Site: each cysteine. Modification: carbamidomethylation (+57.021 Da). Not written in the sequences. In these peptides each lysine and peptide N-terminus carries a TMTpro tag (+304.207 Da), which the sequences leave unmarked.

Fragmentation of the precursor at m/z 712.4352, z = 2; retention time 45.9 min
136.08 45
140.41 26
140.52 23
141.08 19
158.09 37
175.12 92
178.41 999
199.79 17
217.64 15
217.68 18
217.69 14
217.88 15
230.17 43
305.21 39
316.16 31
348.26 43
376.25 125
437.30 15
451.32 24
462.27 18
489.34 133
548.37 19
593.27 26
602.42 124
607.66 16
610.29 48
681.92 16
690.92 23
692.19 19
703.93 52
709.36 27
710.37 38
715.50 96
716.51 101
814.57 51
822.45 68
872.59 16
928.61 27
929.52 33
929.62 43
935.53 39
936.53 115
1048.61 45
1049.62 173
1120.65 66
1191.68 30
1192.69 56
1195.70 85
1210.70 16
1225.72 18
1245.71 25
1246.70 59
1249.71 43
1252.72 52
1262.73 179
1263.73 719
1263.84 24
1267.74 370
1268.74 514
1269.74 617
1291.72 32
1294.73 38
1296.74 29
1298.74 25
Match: ALILVGGYGTR (0.99)
Chemical formula: C59[13C]7H111N15[15N]2O17; Theoretical neutral mass: 1422.8519 Da; Mass error: +2.7 ppm; Intensity explained: 18%; Backbone bonds with an ion: 7 of 10; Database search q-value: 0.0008; Species: Homo sapiens; Measured neutral mass: 1422.856 Da; Stretches of unproven order: Y8-T10
Fragment ions:
m/z 136.08: imm. Y
m/z 158.09: y1-NH3
m/z 175.12: y1
m/z 305.21: cleaved tag
m/z 316.16: y3-NH3
m/z 348.26: a1
m/z 376.25: b1
m/z 489.34: b2
m/z 593.27: y6-NH3
m/z 602.42: b3
m/z 610.29: y6
m/z 709.36: y7
m/z 715.50: b4
m/z 814.57: b5
m/z 822.45: y8
m/z 928.61: b7
m/z 935.53: y9
m/z 1048.61: y10

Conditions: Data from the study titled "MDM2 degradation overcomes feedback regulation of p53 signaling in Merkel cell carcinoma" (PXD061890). Sampled organism(s): Homo sapiens. Digestion enzyme: trypsin. These are HCD spectra acquired on Orbitrap Fusion Lumos.